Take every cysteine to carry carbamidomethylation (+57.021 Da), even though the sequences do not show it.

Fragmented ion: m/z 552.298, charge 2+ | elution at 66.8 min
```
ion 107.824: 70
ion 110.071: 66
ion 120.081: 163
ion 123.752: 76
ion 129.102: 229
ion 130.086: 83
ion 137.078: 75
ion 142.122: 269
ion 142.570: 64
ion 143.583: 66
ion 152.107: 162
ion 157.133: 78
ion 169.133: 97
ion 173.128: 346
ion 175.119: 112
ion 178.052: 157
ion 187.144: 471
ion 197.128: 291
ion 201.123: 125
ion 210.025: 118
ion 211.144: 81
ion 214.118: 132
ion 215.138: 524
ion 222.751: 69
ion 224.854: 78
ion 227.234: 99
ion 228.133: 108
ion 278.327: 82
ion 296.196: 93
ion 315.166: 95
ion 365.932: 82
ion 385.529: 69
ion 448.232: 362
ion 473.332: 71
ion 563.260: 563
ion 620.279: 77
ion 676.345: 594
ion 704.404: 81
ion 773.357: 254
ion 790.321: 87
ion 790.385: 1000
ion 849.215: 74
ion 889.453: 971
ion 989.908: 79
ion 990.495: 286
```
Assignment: LTVNLDCLR
Confidence in the match: toss-up, 50%
Alternative assignments: LTVNLDCIR [toss-up, 50%]
Peak annotations (first sequence): 173.128 is TV-28 internal, 175.119 is y1, 187.144 is a2, 197.128 is b2-18, 201.123 is TV internal, 214.118 is VN internal, 215.138 is b2, 228.133 is NL internal, 296.196 is b3-18, 315.166 is TVN internal, 448.232 is y3, 563.260 is y4, 676.345 is y5, 773.357 is y6-17, 790.385 is y6, 889.453 is y7, 990.495 is y8

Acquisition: Species sampled: Sus scrofa domesticus. Experimental condition: material: cerebellar synaptosome AMPA receptor complexes; treatment: GluA4 nanobody (Nb74) pull-down. Peptides were generated by digestion with trypsin. Instrument: Q Exactive Plus; fragmentation: HCD.